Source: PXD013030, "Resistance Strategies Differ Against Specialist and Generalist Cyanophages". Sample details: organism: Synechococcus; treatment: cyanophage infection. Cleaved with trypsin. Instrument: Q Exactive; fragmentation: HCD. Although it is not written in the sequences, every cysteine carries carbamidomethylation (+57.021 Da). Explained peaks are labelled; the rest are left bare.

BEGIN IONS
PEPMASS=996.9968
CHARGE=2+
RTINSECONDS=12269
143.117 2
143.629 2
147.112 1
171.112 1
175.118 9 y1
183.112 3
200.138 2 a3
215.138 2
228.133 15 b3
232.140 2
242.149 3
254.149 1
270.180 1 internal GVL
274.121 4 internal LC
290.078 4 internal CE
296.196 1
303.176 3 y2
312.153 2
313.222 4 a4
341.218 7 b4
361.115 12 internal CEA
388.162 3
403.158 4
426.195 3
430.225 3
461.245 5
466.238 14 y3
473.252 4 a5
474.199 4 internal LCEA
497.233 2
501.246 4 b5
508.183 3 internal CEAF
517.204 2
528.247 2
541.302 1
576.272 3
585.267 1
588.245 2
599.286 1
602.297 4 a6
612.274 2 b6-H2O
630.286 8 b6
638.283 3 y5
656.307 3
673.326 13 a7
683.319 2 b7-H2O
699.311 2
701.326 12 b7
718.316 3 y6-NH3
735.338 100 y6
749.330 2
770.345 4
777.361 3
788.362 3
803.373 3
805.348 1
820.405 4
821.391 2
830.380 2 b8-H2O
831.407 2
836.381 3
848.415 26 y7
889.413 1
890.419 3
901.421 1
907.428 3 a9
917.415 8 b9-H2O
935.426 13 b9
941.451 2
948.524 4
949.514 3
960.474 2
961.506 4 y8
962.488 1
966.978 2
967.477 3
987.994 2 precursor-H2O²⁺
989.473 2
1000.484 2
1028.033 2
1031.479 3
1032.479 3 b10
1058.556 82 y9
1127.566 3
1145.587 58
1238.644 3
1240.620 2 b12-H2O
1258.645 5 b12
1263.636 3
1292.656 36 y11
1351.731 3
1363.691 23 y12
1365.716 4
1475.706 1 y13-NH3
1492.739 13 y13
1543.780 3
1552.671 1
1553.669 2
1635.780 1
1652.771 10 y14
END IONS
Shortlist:
1. AGVLCEAFSPILPGDYQR (99%)
Modifications: only the fixed ones
Calculated monoisotopic mass: 1991.9775 Da
Mass error: +0.8 ppm
Matched intensity: 71%
Neutral mass: 1991.979 Da